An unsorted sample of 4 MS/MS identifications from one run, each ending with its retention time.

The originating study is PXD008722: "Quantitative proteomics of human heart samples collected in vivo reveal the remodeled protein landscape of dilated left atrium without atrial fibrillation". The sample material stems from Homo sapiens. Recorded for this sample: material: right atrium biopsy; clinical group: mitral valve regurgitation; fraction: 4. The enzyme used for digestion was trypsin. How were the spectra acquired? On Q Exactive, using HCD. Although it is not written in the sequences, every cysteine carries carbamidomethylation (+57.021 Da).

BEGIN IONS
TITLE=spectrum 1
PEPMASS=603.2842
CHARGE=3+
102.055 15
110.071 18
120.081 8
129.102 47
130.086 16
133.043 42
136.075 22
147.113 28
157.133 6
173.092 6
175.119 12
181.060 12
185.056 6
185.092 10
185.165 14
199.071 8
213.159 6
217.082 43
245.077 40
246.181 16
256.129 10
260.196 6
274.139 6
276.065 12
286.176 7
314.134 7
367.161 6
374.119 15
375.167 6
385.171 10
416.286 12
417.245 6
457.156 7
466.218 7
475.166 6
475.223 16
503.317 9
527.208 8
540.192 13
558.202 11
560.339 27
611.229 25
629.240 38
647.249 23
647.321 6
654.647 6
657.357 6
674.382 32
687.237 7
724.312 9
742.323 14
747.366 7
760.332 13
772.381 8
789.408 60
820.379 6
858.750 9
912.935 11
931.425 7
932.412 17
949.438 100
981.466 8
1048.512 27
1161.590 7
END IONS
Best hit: EDETTALVCDNGSGLVK
Estimated confidence: 0.99
Fragment assignments:
- 949.438: y9
- 789.408: y8
- 129.102: y1-H2O
- 217.082: a2
- 133.043: immonium C(cam)
- 245.077: b2
- 629.240: b6-H2O
- 674.382: y7
- 147.113: y1
- 1048.512: y10
- 560.339: y6
- 647.249: b6
- 932.412: y9-NH3
- 130.086: y1-NH3
- 475.223: y9++
- 246.181: y2
- 374.119: b3
- 102.055: a1
- 742.323: b7-H2O
- 185.165: internal-LV-CO
- 760.332: b7
- 416.286: y4
- 276.065: internal-CD
- 558.202: b5-H2O
- 256.129: internal-TTA-H2O
- 503.317: y5
- 772.381: y8-NH3
- 286.176: internal-TAL
- 466.218: y9-H2O++
- 1161.590: y11
- 931.425: y9-H2O
- 457.156: b4-H2O
- 475.166: b4
- 173.092: internal-TA
- 213.159: internal-LV
- 657.357: y7-NH3
- 274.139: internal-TTA
Recorded at 40.1 min

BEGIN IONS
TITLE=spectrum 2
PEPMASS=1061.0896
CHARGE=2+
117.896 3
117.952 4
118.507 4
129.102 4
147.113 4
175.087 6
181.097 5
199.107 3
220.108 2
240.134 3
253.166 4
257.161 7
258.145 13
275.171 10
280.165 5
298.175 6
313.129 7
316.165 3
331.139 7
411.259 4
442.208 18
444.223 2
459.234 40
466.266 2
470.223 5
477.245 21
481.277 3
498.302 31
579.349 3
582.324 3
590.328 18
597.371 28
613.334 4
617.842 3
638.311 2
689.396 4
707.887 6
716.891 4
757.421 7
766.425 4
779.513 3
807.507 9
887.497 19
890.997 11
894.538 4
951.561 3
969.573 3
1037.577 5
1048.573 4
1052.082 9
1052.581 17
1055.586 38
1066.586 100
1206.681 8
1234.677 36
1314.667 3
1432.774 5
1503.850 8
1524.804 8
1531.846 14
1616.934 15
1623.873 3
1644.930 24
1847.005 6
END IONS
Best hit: LRLDVPISGDPAPTVIW(+15.99)QK
Estimated confidence: 0.90
Fragment assignments:
- 1066.586: b10
- 459.234: y3-H2O
- 1055.586: y9
- 1234.677: b12
- 498.302: b4
- 597.371: b5
- 1644.930: b16
- 477.245: y3
- 887.497: y7
- 590.328: y4
- 1052.581: prec-NH3++
- 1616.934: a16
- 1531.846: b15
- 258.145: y2-NH3
- 275.171: y2
- 1052.082: prec-H2O++
- 807.507: b7
- 1524.804: y14
- 1503.850: a15
- 1206.681: a12
- 257.161: y2-H2O
- 331.139: internal-W(+15.99)Q
- 757.421: b15-H2O++
- 707.887: b14-H2O++
- 298.175: internal-PIS
- 1847.005: b17
- 1432.774: b14
- 181.097: internal-PT-H2O
- 470.223: internal-PISGD
- 1037.577: y9-H2O
- 280.165: internal-PIS-H2O
- 253.166: b2-NH3
- 716.891: b14++
- 129.102: y1-H2O
- 689.396: y5
- 766.425: b15++
- 613.334: internal-PTVIW(+15.99)
- 894.538: b8
- 147.113: y1
- 1048.573: b10-H2O
- 411.259: internal-PTVI
- 1623.873: y15
- 579.349: internal-PAPTVI
- 1314.667: y12
- 617.842: b12++
- 199.107: internal-PT
- 951.561: b9
- 316.165: internal-IW(+15.99)
- 779.513: a7
- 582.324: b11++
- 481.277: b4-NH3
- 466.266: internal-PAPTV
- 444.223: internal-IW(+15.99)Q
Recorded at 51.5 min

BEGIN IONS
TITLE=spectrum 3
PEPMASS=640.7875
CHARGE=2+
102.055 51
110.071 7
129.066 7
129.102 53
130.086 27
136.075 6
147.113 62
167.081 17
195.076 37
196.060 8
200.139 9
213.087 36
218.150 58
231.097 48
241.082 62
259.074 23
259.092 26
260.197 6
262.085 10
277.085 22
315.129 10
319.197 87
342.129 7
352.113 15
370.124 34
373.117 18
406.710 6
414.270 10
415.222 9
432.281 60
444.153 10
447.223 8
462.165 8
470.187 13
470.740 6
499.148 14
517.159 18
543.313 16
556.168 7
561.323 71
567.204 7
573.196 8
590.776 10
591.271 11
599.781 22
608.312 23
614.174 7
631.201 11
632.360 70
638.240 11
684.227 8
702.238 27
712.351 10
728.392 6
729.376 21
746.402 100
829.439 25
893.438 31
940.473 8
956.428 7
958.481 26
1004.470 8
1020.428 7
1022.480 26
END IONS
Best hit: EEEM(+15.99)NAELTAK
Estimated confidence: 0.99
Fragment assignments:
- 746.402: y7
- 319.197: y3
- 561.323: y5
- 632.360: y6
- 147.113: y1
- 241.082: b2-H2O
- 432.281: y4
- 218.150: y2
- 129.102: y1-H2O
- 102.055: a1
- 231.097: a2
- 370.124: b3-H2O
- 893.438: y8
- 702.238: b6-H2O
- 130.086: y1-NH3
- 1022.480: y9
- 958.481: y9-CH4SO
- 259.092: b2
- 829.439: y8-CH4SO
- 259.074: internal-EM(+15.99)-H2O
- 277.085: internal-EM(+15.99)
- 729.376: y7-NH3
- 517.159: b4-H2O
- 543.313: y5-H2O
- 631.201: b5-H2O
- 262.085: internal-M(+15.99)N
- 414.270: y4-H2O
- 315.129: internal-NAE
- 200.139: y2-H2O
- 415.222: y8-CH4SO++
- 462.165: internal-EM(+15.99)NA
- 447.223: y8++
- 1004.470: y9-H2O
- 728.392: y7-H2O
Recorded at 12.9 min

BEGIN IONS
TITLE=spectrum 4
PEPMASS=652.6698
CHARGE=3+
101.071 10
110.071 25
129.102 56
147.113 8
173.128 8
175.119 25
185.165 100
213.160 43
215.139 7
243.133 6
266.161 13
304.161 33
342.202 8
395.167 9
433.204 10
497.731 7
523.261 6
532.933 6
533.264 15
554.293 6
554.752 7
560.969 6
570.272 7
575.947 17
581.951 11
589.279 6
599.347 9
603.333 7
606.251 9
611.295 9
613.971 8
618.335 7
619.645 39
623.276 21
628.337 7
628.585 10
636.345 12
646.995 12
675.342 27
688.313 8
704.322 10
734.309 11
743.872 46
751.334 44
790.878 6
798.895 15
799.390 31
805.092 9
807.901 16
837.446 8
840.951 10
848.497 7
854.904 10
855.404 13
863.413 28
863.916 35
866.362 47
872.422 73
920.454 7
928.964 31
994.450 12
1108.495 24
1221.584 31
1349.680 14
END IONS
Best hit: VLEQHKLNKDQW(+3.99)EER
Estimated confidence: 0.90
Fragment assignments:
- 185.165: a2
- 872.422: y13++
- 866.362: y6
- 743.872: y11++
- 751.334: y5
- 213.160: b2
- 619.645: y14+++
- 863.916: y13-NH3++
- 304.161: y2
- 799.390: y12-NH3++
- 1221.584: y9
- 928.964: y14++
- 863.413: y13-H2O++
- 675.342: y10++
- 110.071: immonium H
- 175.119: y1
- 1108.495: y8
- 623.276: y4
- 807.901: y12++
- 798.895: y12-H2O++
- 1349.680: y10
- 266.161: internal-HK
- 994.450: y7
- 646.995: prec-NH3+++
- 581.951: y13+++
- 734.309: y5-NH3
- 101.071: immonium Q
- 433.204: y3
- 606.251: y4-NH3
- 395.167: internal-EQH
- 611.295: y9++
- 342.202: b3
- 920.454: y14-NH3++
- 497.731: y7++
- 848.497: b7
- 554.752: y8++
- 215.139: internal-LE-CO
- 603.333: b10++
- 523.261: internal-EQHK
- 243.133: internal-LE
Recorded at 15.8 min